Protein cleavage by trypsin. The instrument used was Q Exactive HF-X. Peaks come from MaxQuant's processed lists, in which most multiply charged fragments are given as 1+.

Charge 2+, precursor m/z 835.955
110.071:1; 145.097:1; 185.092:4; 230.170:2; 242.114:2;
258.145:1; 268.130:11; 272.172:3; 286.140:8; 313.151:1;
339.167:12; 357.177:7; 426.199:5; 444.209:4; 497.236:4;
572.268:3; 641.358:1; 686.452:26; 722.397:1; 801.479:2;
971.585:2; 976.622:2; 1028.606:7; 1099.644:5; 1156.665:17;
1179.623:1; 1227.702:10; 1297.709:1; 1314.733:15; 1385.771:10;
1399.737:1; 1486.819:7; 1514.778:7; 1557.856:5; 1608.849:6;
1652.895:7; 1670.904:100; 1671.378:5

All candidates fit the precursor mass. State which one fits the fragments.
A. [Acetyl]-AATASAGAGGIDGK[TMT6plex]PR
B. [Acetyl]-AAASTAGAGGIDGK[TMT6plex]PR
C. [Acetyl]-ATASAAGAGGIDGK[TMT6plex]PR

Option: A; peptide: [Acetyl]-AATASAGAGGIDGK[TMT6plex]PR.

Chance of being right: 99%
Peak labels: b2 185.092; whole tag 230.170; a3 258.145; b3-H2O 268.130; y2 272.172; b3 286.140; b4-H2O 339.167; b4 357.177; b5-H2O 426.199; b5 444.209; b6-H2O 497.236; b7 572.268; y4 686.452; y5 801.479; y7 971.585; y8 1028.606; y9 1099.644; y10 1156.665; y11 1227.702; y12-NH3 1297.709; y12 1314.733; y13 1385.771; b14 1399.737; y14 1486.819; y15 1557.856; parent 1670.904